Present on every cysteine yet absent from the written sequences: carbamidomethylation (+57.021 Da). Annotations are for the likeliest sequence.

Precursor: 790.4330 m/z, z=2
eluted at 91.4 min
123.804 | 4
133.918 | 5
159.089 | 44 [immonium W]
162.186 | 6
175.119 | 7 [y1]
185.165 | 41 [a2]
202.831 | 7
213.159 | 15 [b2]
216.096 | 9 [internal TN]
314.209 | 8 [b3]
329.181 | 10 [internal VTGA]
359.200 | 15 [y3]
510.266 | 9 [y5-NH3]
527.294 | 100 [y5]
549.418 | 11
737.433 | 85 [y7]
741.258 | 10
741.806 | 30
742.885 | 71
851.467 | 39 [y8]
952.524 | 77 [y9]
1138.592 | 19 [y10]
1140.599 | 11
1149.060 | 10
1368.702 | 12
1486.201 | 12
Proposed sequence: LVTGAWTNPLPAPSR [99%]
Modified residues: none
Molecular formula: C72H114N20O20
Theoretical neutral mass: 1578.8518 Da
Precursor mass error: -0.2 ppm
Cleavages seen: 9 of 14
Source protein: Glucose-methanol-choline oxidoreductase N-terminal domain-containing protein (CKM354_001161900, A0A9P3CYR5)
Measured neutral mass: 1578.851 Da
Peptide ends: one end was not made by the enzyme

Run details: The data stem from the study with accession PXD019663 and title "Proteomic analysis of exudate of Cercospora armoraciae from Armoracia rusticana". Material from Cercospora armoraciae was analysed. Recorded for this sample: material: hyphal exudate droplets; medium: potato dextrose agar; time: 20 days growth. The protein sample was treated with trypsin for digestion. What were the spectra measured on? Orbitrap Fusion Lumos.